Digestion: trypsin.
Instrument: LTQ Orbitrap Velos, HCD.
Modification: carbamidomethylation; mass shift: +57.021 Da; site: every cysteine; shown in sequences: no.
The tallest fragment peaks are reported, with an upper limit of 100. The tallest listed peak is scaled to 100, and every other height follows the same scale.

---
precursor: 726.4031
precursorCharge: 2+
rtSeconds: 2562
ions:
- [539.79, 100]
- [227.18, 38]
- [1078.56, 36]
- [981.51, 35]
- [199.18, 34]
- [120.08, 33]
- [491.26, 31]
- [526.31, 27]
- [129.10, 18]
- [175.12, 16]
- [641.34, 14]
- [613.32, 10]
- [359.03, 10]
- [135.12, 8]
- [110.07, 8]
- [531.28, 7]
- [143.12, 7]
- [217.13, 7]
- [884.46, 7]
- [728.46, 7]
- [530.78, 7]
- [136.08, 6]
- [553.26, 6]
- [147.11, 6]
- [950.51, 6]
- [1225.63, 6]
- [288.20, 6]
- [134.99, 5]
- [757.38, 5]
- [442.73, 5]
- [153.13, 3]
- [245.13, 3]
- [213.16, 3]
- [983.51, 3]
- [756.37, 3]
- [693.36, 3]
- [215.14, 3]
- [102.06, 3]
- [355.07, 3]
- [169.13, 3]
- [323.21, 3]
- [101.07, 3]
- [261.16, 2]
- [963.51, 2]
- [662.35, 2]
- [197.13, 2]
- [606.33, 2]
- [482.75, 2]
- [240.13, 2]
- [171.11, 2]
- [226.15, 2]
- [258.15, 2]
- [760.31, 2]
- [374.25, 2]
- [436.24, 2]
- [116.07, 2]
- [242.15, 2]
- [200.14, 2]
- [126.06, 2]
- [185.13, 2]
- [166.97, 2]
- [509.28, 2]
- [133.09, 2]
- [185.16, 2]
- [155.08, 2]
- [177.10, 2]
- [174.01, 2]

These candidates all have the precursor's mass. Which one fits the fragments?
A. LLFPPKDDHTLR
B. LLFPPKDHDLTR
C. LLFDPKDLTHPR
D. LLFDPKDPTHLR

The peptide is LLFPPKDDHTLR (A). Matches (b and y ions) = 15 for A, 13 for B, 7 for C and 9 for D.

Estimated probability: 99%
Interpreted peaks: 175.12 = y(1); 288.20 = y(2); 526.31 = y(4); 641.34 = y(5); 756.37 = y(6); 884.46 = y(7); 442.73 = y(7) 2+; 981.51 = y(8); 491.26 = y(8) 2+; 1078.56 = y(9); 539.79 = y(9) 2+; 1225.63 = y(10); 613.32 = y(10) 2+; 227.18 = b(2); 374.25 = b(3); 509.28 = y(4)-NH3; 530.78 = y(9)-H2O 2+; 531.28 = y(9)-NH3 2+; 199.18 = a(2); 197.13 = internal TL-H2O; 215.14 = internal TL; 217.13 = internal FP-CO; 226.15 = internal PK; 245.13 = internal FP; 261.16 = internal LF; 323.21 = internal PPK; 110.07 = imm. H; 120.08 = imm. F